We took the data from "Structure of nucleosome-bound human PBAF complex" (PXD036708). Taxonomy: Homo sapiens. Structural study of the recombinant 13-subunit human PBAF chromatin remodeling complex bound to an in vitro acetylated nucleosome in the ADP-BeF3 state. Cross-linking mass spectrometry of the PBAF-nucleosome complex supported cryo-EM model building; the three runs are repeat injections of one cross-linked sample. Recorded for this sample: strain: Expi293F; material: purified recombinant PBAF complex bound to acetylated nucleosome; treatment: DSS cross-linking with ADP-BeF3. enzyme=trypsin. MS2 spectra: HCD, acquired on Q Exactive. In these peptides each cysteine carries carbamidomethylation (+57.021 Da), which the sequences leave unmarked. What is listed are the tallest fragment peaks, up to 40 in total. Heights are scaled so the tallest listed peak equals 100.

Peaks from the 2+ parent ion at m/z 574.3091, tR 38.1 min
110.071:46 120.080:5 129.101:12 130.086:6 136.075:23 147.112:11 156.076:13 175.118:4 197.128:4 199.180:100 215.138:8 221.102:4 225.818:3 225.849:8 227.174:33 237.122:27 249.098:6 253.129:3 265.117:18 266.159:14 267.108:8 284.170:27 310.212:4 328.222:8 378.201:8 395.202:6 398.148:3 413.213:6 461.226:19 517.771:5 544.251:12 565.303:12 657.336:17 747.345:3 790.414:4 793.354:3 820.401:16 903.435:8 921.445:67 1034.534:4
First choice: LITYLMEHK - 99%
Modifications: none; Chemical formula: C53H86N12O14S; Precursor error: -6.2 ppm; Intensity explained: 92%; Bond coverage: 8 of 8; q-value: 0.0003; Neutral mass: 1146.604 Da; Residues the ladder does not order: none
Matched peaks: H immonium = 110.07, y1-H2O = 129.10, y1-NH3 = 130.09, Y immonium = 136.08, y1 = 147.11, int. IT-H2O = 197.13, a2 = 199.18, int. IT = 215.14, b2 = 227.17, int. TY-CO = 237.12, int. EH-H2O = 249.10, int. TY = 265.12, y2-H2O = 266.16, int. EH = 267.11, y2 = 284.17, b3-H2O = 310.21, b3 = 328.22, int. ITY = 378.20, y3-H2O = 395.20, int. MEH = 398.15, y3 = 413.21, y7²⁺ = 461.23, y8²⁺ = 517.77, y4 = 544.25, p-H2O²⁺ = 565.30, y5 = 657.34, y6 = 820.40, y7-H2O = 903.44, y7 = 921.45, y8 = 1034.53